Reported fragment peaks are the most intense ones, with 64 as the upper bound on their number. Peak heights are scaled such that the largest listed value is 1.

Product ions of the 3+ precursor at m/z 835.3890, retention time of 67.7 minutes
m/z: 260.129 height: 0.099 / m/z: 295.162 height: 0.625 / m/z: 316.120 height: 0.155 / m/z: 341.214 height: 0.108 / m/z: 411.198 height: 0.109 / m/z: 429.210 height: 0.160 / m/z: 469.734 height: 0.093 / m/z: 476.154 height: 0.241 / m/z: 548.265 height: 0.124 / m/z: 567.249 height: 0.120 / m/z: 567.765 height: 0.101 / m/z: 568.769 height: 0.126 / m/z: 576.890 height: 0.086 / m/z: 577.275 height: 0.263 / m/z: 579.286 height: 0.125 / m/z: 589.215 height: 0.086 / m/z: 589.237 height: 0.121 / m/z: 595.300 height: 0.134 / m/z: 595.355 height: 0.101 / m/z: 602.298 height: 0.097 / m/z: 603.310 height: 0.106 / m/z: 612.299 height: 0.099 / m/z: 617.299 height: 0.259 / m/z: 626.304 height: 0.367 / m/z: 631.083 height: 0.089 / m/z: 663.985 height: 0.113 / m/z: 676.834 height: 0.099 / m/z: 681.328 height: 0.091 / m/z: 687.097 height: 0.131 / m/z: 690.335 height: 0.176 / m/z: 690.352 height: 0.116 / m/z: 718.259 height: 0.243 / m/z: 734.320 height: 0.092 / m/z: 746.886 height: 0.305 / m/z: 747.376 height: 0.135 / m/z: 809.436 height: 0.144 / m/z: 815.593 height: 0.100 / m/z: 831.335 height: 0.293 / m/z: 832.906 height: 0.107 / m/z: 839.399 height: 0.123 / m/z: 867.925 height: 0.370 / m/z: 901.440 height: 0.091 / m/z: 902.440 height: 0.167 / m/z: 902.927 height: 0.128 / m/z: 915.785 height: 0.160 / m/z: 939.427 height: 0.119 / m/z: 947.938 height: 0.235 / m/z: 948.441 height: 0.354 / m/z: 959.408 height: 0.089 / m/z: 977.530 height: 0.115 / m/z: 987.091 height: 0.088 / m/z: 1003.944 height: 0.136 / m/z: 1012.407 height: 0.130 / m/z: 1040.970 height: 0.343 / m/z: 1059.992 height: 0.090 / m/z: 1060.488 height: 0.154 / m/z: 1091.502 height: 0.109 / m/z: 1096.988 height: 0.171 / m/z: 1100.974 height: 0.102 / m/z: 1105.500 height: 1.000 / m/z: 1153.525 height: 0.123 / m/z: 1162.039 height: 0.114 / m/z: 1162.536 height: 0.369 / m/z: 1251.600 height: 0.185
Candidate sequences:
- EC[Carbamidomethyl]ISIHVGQAGVQIGNAC[Carbamidomethyl]WELY (probable, 90%)
Modifications: carbamidomethylation on C2 and carbamidomethylation on C18; Chemical formula: C109H166N30O34S2; Calculated monoisotopic mass: 2503.1624 Da; Error: -6.9 ppm; Explained intensity: 51%; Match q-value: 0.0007; Cleavage: one end was not made by the enzyme
Labelled peaks:
b20++ 1105.500
y2 295.162
b17++ 867.925
b12++ 626.304
b18++ isotope 948.441
b19++ 1040.970
b12-H2O++ 617.299
internal-C[Carbamidomethyl]WE 476.154
b18++ 947.938
b12 1251.600
b13++ 690.335
b20-NH3++ 1096.988
internal-WEL 429.210
y8 1012.407
b10++ 548.265
b7 839.399
b21-NH3++ 1153.525
internal-C[Carbamidomethyl]WEL 589.237
b18-NH3++ 939.427
b21++ 1162.039
b7-H2O++ 411.198
internal-VQI 341.214
b11-H2O++ 567.765
b13-H2O++ 681.328

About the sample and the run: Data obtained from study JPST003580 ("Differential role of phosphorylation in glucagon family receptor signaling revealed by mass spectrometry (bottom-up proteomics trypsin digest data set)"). The sample derives from Homo sapiens. Experimental condition: strain: FreeStyle 293-F; material: cells; treatment: vehicle (DMSO); time: 10 min. Proteolytic enzyme: trypsin.